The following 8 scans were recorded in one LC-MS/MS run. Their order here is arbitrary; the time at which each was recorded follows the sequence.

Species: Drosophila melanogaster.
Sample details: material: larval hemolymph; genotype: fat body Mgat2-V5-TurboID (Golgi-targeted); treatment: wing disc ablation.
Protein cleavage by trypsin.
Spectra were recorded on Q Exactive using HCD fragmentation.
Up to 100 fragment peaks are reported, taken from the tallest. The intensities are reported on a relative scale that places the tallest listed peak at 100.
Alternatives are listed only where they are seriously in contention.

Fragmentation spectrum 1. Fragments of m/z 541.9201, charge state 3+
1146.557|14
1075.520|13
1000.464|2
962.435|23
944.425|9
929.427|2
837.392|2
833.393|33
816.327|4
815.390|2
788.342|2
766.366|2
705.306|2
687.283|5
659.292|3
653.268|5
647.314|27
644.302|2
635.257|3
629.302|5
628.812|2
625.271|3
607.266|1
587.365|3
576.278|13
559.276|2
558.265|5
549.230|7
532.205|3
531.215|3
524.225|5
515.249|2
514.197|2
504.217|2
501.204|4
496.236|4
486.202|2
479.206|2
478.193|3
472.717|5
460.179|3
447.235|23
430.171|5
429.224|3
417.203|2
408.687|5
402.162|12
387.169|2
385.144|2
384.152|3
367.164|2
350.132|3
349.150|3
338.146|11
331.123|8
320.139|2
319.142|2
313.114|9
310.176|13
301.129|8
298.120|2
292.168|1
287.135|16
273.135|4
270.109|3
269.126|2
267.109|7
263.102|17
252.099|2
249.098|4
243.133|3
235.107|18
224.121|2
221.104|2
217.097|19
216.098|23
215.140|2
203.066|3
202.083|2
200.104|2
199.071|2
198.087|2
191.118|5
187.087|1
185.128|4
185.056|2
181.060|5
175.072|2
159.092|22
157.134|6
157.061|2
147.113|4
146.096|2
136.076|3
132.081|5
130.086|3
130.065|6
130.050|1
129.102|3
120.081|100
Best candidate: FDSQALEWAEHYK
Confidence in the match: firm
Marked peaks:
* 120.08 = F immonium
* 129.10 = y1-H2O
* 130.09 = y1-NH3
* 136.08 = Y immonium
* 147.11 = y1
* 157.13 = internal-AL-CO
* 159.09 = W immonium
* 175.07 = internal-DS-CO
* 185.06 = internal-DS-H2O
* 185.13 = internal-AL
* 198.09 = internal-SQ-H2O
* 200.10 = internal-QA
* 203.07 = internal-DS
* 215.14 = internal-LE-CO
* 216.10 = internal-SQ
* 224.12 = y3^2
* 235.11 = a2
* 243.13 = internal-LE
* 249.10 = internal-EH-H2O
* 263.10 = b2
* 267.11 = internal-EH
* 269.13 = internal-SQA-H2O
* 273.14 = internal-HY-CO
* 287.14 = internal-SQA
* 292.17 = y2-H2O
* 301.13 = internal-HY
* 310.18 = y2
* 313.11 = internal-DSQ-H2O
* 331.12 = internal-DSQ
* 338.15 = internal-AEH
* 350.13 = b3
* 387.17 = internal-EWA
* 402.16 = internal-DSQA
* 408.69 = y6-NH3^2
* 417.20 = y6^2
* 429.22 = y3-H2O
* 430.17 = internal-EHY
* 447.24 = y3
* 460.18 = b4-H2O
* 472.72 = y7-H2O^2
* 478.19 = b4
* 524.23 = internal-WAEH
* 531.22 = b5-H2O
* 532.21 = b5-NH3
* 549.23 = b5
* 558.27 = y4-H2O
* 576.28 = y4
* 628.81 = y10-H2O^2
* 629.30 = y5-H2O
* 644.30 = b6-H2O
* 647.31 = y5
* 815.39 = y6-H2O
* 833.39 = y6
* 944.43 = y7-H2O
* 962.44 = y7
* 1075.52 = y8
* 1146.56 = y9
Retention time: 35.2 min

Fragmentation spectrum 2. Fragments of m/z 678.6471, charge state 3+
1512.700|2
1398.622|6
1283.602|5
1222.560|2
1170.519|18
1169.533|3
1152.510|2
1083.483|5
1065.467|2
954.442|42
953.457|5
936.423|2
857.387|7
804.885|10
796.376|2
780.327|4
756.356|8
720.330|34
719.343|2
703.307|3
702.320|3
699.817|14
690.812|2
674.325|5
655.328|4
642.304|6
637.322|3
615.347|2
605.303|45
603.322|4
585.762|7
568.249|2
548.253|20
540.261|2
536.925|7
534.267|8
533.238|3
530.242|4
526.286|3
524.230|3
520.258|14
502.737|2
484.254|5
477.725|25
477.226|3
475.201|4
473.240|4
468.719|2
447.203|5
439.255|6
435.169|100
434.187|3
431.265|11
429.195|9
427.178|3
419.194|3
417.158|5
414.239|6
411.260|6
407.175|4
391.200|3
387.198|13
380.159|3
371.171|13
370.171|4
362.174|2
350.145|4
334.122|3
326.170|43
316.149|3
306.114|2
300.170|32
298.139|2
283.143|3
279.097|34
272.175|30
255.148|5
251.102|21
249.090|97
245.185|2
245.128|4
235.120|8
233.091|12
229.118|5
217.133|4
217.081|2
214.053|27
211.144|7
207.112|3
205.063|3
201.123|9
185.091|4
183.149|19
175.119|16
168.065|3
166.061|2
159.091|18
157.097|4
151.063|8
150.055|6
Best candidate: YDFPLDISEPHN(deam)AFPDR
Confidence in the match: firm
Marked peaks:
* 175.12 = y1
* 251.10 = a2
* 279.10 = b2
* 298.14 = internal-DIS-H2O
* 316.15 = internal-DIS
* 326.17 = internal-PLD
* 350.15 = internal-PHN(deam)
* 370.17 = y3-NH3
* 387.20 = y3
* 429.20 = y7^2
* 439.26 = internal-PLDI
* 468.72 = y8-H2O^2
* 473.24 = internal-DFPL
* 477.73 = y8^2
* 526.29 = internal-PLDIS
* 533.24 = y9-H2O^2
* 534.27 = y4
* 536.93 = y14^3
* 568.25 = internal-PHN(deam)AF
* 585.76 = y10^2
* 605.30 = y5
* 642.30 = y11^2
* 655.33 = internal-PLDISE
* 690.81 = y12-H2O^2
* 699.82 = y12^2
* 702.32 = y6-H2O
* 703.31 = y6-NH3
* 720.33 = y6
* 756.36 = y13^2
* 796.38 = y14-NH3^2
* 804.89 = y14^2
* 857.39 = y7
* 936.42 = y8-H2O
* 954.44 = y8
* 1065.47 = y9-H2O
* 1083.48 = y9
* 1152.51 = y10-H2O
* 1170.52 = y10
* 1283.60 = y11
* 1398.62 = y12
Retention time: 41.8 min

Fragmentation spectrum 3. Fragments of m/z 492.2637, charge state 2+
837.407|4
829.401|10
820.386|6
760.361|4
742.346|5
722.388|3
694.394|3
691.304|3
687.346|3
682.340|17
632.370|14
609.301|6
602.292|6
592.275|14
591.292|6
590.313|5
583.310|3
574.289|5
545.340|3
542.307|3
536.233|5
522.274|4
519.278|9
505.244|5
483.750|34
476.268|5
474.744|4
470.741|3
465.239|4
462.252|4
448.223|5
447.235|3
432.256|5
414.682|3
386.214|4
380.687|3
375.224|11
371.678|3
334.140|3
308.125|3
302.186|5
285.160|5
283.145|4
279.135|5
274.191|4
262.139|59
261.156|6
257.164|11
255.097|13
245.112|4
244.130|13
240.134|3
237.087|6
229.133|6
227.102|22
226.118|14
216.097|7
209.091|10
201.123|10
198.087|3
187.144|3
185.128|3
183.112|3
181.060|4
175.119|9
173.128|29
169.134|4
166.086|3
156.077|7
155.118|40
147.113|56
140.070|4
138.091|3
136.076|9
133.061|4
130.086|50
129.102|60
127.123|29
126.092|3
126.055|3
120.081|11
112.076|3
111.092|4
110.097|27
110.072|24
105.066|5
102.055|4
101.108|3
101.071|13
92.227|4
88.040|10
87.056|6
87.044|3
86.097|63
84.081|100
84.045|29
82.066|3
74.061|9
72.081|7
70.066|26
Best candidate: (+26)-KFYGSLDK
Confidence in the match: good
Marked peaks:
* 84.08 = K-NH3 immonium
* 86.10 = L/I immonium
* 88.04 = D immonium
* 101.11 = K immonium
* 120.08 = F immonium
* 127.12 = a1
* 129.10 = y1-H2O
* 130.09 = y1-NH3
* 136.08 = Y immonium
* 147.11 = y1
* 155.12 = b1
* 173.13 = internal-SL-CO
* 183.11 = internal-SL-H2O
* 201.12 = internal-SL
* 244.13 = y2-H2O
* 245.11 = y2-NH3
* 262.14 = y2
* 274.19 = a2
* 285.16 = b2-NH3
* 302.19 = b2
* 308.13 = internal-YGS
* 375.22 = y3
* 447.24 = b3-H2O
* 448.22 = b3-NH3
* 462.25 = y4
* 483.75 = precursor-NH3^2
* 505.24 = b4-NH3
* 519.28 = y5
* 522.27 = b4
* 591.29 = b5-H2O
* 592.28 = b5-NH3
* 609.30 = b5
* 682.34 = y6
* 694.39 = a6
* 722.39 = b6
* 820.39 = b7-NH3
* 829.40 = y7
* 837.41 = b7
Retention time: 19.7 min

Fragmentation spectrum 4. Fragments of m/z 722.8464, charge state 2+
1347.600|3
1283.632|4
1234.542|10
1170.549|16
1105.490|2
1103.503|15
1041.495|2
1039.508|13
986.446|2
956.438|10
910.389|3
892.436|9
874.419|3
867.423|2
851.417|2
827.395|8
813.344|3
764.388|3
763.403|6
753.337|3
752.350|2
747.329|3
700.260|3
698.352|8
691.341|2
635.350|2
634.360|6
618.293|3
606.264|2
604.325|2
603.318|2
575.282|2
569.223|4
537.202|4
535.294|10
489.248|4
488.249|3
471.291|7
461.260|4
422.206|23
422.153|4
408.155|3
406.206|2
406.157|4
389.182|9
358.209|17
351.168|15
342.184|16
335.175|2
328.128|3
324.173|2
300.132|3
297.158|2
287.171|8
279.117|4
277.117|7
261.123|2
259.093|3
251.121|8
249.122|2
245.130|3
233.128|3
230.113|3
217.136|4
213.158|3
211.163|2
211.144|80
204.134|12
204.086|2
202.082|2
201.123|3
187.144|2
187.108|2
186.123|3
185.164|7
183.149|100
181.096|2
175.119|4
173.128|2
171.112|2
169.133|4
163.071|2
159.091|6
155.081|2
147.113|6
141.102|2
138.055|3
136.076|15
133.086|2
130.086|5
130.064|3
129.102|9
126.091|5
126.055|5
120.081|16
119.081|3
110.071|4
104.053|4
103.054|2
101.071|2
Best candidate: PLMFEEYIAM(ox)GK
Confidence in the match: firm
Marked peaks:
* 104.05 = M immonium
* 120.08 = F immonium
* 129.10 = y1-H2O
* 130.09 = y1-NH3
* 136.08 = Y immonium
* 147.11 = y1
* 183.15 = a2
* 186.12 = y2-H2O
* 187.11 = y2-NH3
* 204.13 = y2
* 211.14 = b2
* 217.14 = internal-LM-CO
* 245.13 = internal-LM
* 249.12 = internal-FE-CO
* 251.12 = internal-MF-CO
* 259.09 = internal-EE
* 277.12 = internal-FE
* 279.12 = internal-MF
* 287.17 = y3-CH4SO
* 324.17 = b3-H2O
* 342.18 = b3
* 351.17 = y3
* 358.21 = y4-CH4SO
* 389.18 = internal-IAM(ox)G
* 406.16 = internal-FEE
* 408.16 = internal-MFE
* 422.15 = internal-EEY
* 422.21 = y4
* 461.26 = a4
* 471.29 = y5-CH4SO
* 489.25 = b4
* 535.29 = y5
* 537.20 = internal-MFEE
* 569.22 = internal-FEEY
* 618.29 = b5
* 698.35 = y6
* 747.33 = b6
* 827.40 = y7
* 892.44 = y8-CH4SO
* 956.44 = y8
* 1039.51 = y9-CH4SO
* 1103.50 = y9
* 1170.55 = y10-CH4SO
* 1234.54 = y10
* 1283.63 = y11-CH4SO
Retention time: 41.8 min

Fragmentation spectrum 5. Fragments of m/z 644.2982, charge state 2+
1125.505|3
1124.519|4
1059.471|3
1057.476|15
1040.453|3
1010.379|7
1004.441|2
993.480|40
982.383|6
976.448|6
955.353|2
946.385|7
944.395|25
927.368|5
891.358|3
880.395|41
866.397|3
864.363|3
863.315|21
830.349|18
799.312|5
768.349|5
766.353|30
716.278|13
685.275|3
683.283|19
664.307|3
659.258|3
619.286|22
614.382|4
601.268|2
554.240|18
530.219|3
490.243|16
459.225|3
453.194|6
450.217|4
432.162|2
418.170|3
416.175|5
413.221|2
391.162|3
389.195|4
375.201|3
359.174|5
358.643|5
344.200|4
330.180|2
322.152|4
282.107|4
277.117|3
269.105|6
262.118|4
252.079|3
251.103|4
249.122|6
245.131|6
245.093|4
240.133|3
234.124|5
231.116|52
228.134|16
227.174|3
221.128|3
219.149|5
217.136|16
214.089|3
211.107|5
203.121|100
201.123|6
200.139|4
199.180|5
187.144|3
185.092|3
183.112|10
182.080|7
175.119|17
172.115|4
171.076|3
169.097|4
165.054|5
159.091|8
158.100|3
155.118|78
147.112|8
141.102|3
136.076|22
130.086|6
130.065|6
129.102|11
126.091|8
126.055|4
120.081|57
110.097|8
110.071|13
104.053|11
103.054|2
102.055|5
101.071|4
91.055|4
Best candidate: VMLNFETMM(ox)R
Confidence in the match: good
Runners-up: VMLNFETM(ox)MR (speculative)
Marked peaks (first sequence):
* 102.06 = E immonium
* 104.05 = M immonium
* 120.08 = F immonium
* 175.12 = y1
* 203.12 = a2
* 231.12 = b2
* 322.15 = y2
* 344.20 = b3
* 359.17 = internal-MLN
* 375.20 = internal-LNF
* 389.20 = y3-CH4SO
* 391.16 = internal-NFE
* 453.19 = y3
* 490.24 = y4-CH4SO
* 554.24 = y4
* 619.29 = y5-CH4SO
* 683.28 = y5
* 766.35 = y6-CH4SO
* 830.35 = y6
* 880.40 = y7-CH4SO
* 927.37 = y7-NH3
* 944.40 = y7
* 993.48 = y8-CH4SO
* 1040.45 = y8-NH3
* 1057.48 = y8
* 1124.52 = y9-CH4SO
Retention time: 33.4 min

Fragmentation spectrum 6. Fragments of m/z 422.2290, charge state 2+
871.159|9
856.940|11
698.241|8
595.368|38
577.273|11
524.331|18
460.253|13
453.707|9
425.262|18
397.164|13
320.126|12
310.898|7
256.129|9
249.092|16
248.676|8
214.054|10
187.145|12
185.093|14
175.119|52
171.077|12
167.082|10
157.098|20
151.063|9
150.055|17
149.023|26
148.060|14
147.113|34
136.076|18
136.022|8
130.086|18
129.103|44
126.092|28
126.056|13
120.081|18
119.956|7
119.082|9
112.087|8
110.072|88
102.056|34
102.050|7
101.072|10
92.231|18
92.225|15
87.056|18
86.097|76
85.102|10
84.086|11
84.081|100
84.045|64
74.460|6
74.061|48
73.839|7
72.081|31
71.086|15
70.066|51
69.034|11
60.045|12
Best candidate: TM(ox)AVIHR
Confidence in the match: good
Marked peaks:
* 72.08 = V immonium
* 74.06 = a1
* 86.10 = L/I immonium
* 110.07 = H immonium
* 112.09 = R-NH3 immonium
* 175.12 = y1
* 185.09 = b2-CH4SO
* 249.09 = b2
* 256.13 = b3-CH4SO
* 320.13 = b3
* 425.26 = y3
* 524.33 = y4
* 595.37 = y5
Retention time: 10.5 min

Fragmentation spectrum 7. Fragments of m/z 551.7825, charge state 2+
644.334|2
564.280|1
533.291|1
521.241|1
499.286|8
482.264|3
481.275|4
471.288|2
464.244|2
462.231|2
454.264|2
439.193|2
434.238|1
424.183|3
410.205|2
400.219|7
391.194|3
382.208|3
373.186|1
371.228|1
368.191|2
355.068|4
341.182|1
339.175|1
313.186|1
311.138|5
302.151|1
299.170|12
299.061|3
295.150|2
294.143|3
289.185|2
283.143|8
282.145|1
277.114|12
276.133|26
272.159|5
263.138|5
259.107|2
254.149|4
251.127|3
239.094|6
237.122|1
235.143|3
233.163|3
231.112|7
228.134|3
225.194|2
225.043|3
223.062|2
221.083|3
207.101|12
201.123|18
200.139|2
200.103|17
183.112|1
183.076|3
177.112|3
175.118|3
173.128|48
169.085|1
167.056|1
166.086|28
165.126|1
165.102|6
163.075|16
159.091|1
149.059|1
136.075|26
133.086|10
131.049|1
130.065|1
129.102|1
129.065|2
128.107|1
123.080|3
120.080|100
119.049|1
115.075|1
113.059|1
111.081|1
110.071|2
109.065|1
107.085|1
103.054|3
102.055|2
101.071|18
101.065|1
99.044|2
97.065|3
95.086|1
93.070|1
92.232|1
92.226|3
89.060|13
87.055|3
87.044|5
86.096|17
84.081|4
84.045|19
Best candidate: SIAQVYFQF
Confidence in the match: firm
Marked peaks:
* 84.05 = Q-NH3 immonium
* 86.10 = L/I immonium
* 101.07 = Q immonium
* 120.08 = F immonium
* 136.08 = Y immonium
* 166.09 = y1
* 173.13 = a2
* 183.11 = b2-H2O
* 200.10 = internal-AQ
* 200.14 = internal-QV-CO
* 201.12 = b2
* 228.13 = internal-QV
* 235.14 = internal-VY-CO
* 254.15 = b3-H2O
* 263.14 = internal-VY
* 272.16 = b3
* 276.13 = y2-H2O
* 277.11 = y2-NH3
* 283.14 = internal-YF-CO
* 294.14 = y2
* 299.17 = internal-AQV
* 311.14 = internal-YF
* 313.19 = internal-IAQ
* 382.21 = b4-H2O
* 391.19 = internal-QVY
* 400.22 = b4
* 410.21 = internal-VYF
* 424.18 = y3-NH3
* 439.19 = internal-YFQ
* 462.23 = internal-AQVY
* 471.29 = a5
* 481.28 = b5-H2O
* 482.26 = b5-NH3
* 499.29 = b5
* 644.33 = b6-H2O
Retention time: 48.9 min

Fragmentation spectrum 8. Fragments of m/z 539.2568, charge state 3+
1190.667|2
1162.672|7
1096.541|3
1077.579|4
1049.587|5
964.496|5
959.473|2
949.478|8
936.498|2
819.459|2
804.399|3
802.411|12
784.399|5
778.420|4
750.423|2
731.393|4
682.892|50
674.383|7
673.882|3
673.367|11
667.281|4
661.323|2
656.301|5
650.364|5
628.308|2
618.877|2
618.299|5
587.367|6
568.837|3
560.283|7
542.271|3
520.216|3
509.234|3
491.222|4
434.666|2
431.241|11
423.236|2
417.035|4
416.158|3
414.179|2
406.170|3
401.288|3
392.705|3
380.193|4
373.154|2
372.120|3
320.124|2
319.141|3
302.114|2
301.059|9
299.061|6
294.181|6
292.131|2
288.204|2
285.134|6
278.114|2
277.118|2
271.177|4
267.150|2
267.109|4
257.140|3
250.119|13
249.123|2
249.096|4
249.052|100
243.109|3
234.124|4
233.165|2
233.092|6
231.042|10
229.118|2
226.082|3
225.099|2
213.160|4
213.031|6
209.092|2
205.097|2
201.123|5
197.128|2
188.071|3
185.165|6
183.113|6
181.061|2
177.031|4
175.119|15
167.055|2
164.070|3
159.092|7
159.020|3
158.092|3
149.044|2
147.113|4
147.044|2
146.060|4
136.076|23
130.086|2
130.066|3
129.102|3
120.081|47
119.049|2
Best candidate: NYQNFFELEHFK
Confidence in the match: firm
Marked peaks:
* 120.08 = F immonium
* 129.10 = y1-H2O
* 130.09 = y1-NH3
* 136.08 = Y immonium
* 147.11 = y1
* 250.12 = a2
* 278.11 = b2
* 294.18 = y2
* 380.19 = internal-LEH
* 392.71 = y6-H2O^2
* 406.17 = b3
* 414.18 = internal-EHF
* 431.24 = y3
* 509.23 = internal-ELEH
* 520.22 = b4
* 542.27 = y4-H2O
* 560.28 = y4
* 667.28 = b5
* 673.37 = y5
* 784.40 = y6-H2O
* 802.41 = y6
* 949.48 = y7
* 1096.54 = y8
Retention time: 38.1 min